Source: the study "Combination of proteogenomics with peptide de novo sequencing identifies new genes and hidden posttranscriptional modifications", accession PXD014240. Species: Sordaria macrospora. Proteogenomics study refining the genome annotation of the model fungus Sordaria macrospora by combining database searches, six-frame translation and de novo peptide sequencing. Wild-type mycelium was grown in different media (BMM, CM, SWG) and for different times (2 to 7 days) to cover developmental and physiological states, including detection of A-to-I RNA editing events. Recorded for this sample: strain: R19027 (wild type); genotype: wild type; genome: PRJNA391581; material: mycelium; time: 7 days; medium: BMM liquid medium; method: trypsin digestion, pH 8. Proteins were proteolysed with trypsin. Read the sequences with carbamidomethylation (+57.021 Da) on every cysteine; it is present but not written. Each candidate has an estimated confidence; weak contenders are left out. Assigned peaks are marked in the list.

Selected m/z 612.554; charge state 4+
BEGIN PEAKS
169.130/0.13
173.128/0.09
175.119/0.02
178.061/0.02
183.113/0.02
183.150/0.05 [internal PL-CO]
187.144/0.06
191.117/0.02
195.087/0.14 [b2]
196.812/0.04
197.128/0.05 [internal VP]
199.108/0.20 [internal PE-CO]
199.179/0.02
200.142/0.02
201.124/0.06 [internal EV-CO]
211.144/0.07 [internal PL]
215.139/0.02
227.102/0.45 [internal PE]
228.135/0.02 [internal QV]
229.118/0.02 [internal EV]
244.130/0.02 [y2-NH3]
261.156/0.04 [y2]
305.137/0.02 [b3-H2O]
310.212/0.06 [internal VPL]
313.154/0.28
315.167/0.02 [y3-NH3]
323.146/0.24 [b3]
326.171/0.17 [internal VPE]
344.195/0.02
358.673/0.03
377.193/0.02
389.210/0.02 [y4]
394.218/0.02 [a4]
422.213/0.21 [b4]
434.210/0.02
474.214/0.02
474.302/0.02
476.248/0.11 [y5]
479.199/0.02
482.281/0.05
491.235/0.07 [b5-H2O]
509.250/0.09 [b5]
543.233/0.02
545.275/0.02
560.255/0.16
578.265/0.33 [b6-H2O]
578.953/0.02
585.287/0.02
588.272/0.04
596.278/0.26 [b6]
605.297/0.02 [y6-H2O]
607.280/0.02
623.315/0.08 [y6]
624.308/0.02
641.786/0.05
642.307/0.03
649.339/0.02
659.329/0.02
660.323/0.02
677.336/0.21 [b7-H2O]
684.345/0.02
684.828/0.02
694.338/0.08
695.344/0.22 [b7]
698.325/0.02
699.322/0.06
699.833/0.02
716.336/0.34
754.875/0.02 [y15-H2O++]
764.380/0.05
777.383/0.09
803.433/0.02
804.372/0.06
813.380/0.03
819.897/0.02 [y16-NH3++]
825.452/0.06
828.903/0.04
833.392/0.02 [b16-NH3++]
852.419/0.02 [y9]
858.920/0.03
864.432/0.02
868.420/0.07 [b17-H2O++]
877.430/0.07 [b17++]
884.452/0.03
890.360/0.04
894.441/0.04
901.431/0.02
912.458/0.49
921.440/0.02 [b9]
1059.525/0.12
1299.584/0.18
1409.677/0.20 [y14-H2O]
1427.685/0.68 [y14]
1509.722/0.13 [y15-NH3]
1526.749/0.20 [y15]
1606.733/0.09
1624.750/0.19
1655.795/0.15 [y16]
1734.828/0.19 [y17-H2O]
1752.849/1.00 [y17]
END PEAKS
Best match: GHQVSSVPEVPLVIDSAAFSGANK, carrying a potassium ion in place of a proton (+37.956 Da) at an undetermined site, 90%
Organism: Sordaria macrospora | Neutral mass: 2446.187 Da